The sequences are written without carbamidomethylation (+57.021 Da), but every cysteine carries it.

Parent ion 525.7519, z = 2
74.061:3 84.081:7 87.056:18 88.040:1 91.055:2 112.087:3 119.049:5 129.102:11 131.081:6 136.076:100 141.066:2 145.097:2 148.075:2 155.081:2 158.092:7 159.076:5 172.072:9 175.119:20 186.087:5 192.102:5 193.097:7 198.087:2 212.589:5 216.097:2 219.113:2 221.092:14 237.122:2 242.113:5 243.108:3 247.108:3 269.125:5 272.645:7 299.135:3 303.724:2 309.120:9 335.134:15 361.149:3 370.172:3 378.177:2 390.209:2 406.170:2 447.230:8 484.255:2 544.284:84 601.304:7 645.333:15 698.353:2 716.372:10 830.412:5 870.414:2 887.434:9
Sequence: YGNATPGSQR (near certain, 99%)
PTMs: none | Calculated mass: 1049.4890 Da | Precursor error: +0.2 ppm | Source protein: Peptidoglycan-associated lipoprotein (pal, A0A1I7MZL0)
What each peak is:
74.061 → imm. T
87.056 → imm. N
112.087 → imm. R-NH3
136.076 → imm. Y
155.081 → internal PG
158.092 → y_1-NH3
172.072 → internal GN
175.119 → y_1
186.087 → internal NA
193.097 → a_2
198.087 → internal SQ-H2O
216.097 → internal SQ
221.092 → b_2
242.113 → internal PGS
243.108 → internal GNA
272.645 → y_5^2+
335.134 → b_3
370.172 → internal PGSQ
378.177 → a_4
390.209 → y_3
406.170 → b_4
447.230 → y_4
544.284 → y_5
645.333 → y_6
698.353 → y_7-H2O
716.372 → y_7
830.412 → y_8
870.414 → y_9-NH3
887.434 → y_9

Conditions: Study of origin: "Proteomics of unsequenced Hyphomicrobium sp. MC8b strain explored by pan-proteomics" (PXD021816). Material from Hyphomicrobium sp. MC8b was analysed. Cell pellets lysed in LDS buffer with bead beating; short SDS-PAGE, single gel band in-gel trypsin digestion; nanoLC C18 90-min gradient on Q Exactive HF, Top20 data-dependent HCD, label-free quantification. Sample details: strain: MC8b; material: cells; medium: mineral minimal medium; time: exponential phase; genome: PRJEB40967. Digested with trypsin. Acquired on Q Exactive HF.